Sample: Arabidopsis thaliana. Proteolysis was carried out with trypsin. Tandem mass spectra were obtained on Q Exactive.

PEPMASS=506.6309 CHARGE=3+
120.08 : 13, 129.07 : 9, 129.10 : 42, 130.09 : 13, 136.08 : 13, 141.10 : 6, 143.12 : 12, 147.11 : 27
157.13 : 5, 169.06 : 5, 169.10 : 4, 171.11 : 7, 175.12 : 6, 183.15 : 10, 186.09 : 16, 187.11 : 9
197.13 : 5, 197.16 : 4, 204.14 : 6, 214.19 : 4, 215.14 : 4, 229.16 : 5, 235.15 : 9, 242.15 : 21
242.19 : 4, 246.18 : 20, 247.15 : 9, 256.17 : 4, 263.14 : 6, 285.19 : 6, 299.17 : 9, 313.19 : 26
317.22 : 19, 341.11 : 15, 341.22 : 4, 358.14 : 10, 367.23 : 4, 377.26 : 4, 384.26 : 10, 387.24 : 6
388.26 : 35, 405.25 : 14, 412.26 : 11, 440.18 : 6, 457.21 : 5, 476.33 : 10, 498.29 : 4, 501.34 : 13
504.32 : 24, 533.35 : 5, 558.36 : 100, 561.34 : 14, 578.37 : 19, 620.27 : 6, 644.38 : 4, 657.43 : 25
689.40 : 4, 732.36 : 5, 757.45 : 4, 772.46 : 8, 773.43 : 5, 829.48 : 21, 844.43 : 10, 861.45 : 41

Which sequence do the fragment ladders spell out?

Precursor at m/z 506.6309 and 3+, hence neutral mass 1516.871 Da.

Series: y; read from: C-terminus; start: water plus a proton (19.018):
y1 147.11: +128.09 = K
y2 246.18: +99.07 = V
y3 317.22: +71.04 = A
y4 388.26: +71.04 = A
y5 501.34: +113.08 = L/I
y6 558.36: +57.02 = G
y7 657.43: +99.07 = V
y8 772.46: +115.03 = D
y9 829.48: +57.02 = G
Spacing between the final y ion and MH+: 688.40 = a gap, left open

In the b series, reading runs from the N-terminus and begins at a proton (1.007):
b2 242.19: +241.18 = maybe K + L/I; order not shown
b3 405.25: +163.06 = Y
b4 504.32: +99.07 = V
b5 561.34: +57.02 = G
b6 689.40: +128.06 = Q
b8 861.45: +172.05 = maybe D + G; order not shown

From these steps alone: <241.18>YVGQGDVGLAAVK. Read L as L or I.

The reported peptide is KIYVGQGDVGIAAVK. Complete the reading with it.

241.18: KI, 241.179 by calculation
The peptide's calculated mass is 1516.861 Da.

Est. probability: 0.99
Annotated peaks:
mz,ion
129.10,y1-H2O
130.09,y1-NH3
136.08,imm(Y)
143.12,internal-GI-CO
147.11,y1
171.11,internal-GI
186.09,internal-GQ
214.19,a2
229.16,y2-NH3
235.15,internal-YV-CO
242.15,internal-GIA
242.19,b2
246.18,y2
256.17,internal-IAA
263.14,internal-YV
313.19,internal-GIAA
317.22,y3
341.22,internal-VGIA
358.14,internal-GQGD
377.26,a3
387.24,b3-H2O
388.26,y4
405.25,b3
476.33,a4
501.34,y5
504.32,b4
533.35,a5
558.36,y6
561.34,b5
657.43,y7
689.40,b6
772.46,y8
829.48,y9
844.43,b8-NH3
861.45,b8